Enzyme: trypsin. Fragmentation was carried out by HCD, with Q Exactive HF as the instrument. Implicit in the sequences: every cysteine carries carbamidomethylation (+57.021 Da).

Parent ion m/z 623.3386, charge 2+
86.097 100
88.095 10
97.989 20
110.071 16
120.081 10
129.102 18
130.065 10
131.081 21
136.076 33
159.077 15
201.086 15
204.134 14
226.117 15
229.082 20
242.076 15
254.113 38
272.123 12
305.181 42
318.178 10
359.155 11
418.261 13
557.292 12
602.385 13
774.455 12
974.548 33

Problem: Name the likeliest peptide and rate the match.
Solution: (ac)-ASAGDSILALTGK
Assignment confidence: 99%
Other contenders: none

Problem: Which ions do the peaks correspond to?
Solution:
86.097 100 immonium L/I
88.095 10 n/a
97.989 20 n/a
110.071 16 n/a
120.081 10 n/a
129.102 18 y(1)-H2O
130.065 10 n/a
131.081 21 int. SA-CO
136.076 33 n/a
159.077 15 int. SA
201.086 15 b(2)
204.134 14 y(2)
226.117 15 n/a
229.082 20 n/a
242.076 15 n/a
254.113 38 b(3)-H2O
272.123 12 b(3)
305.181 42 y(3)
318.178 10 n/a
359.155 11 n/a
418.261 13 y(4)
557.292 12 n/a
602.385 13 y(6)
774.455 12 n/a
974.548 33 y(10)

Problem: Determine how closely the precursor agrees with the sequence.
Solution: The theoretical value, m/z 623.3379, yields a relative error of +1.1 ppm.

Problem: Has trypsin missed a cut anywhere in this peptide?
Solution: No, none.